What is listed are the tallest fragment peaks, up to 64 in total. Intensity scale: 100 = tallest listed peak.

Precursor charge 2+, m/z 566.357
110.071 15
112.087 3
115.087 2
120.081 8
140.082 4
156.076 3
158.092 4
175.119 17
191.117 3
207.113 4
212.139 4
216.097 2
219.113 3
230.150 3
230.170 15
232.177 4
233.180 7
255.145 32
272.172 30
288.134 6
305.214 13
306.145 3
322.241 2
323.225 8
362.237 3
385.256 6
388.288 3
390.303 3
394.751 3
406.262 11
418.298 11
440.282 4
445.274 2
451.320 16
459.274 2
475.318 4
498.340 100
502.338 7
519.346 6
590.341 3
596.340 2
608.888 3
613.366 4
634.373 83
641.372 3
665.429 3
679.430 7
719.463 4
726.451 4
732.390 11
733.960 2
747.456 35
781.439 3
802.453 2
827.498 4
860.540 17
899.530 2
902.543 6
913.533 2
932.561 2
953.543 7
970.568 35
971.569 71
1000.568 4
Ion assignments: y1 at 175.119, y2 at 272.172, y3 at 385.256, y4 at 498.340, y5 at 613.366, y6 at 726.451, b1 at 406.262, b2 at 519.346, b3 at 634.373, b4 at 747.456, b5 at 860.540, y1-NH3 at 158.092, y2-NH3 at 255.145, y5-NH3 at 596.340, a4 at 719.463, R-NH3 immonium at 112.087, cleaved tag at 305.214
Sequences that fit:
1. (tmtpro)-TLDIIPR: 0.99
PTMs: a TMTpro tag on the N-terminus | Monoisotopic mass: 1130.6984 Da | Bond coverage: 6 of 6 | Precursor neutral mass: 1130.699 Da | Residues the ladder does not order: none

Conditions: This one is from Mus musculus. Experimental condition: strain: C57BL/6J; genotype: wild type; mixed in run: ages 6, 15, 24 and 30 months. The protease used was trypsin. The mass spectrometer used for acquisition was Orbitrap Fusion Lumos.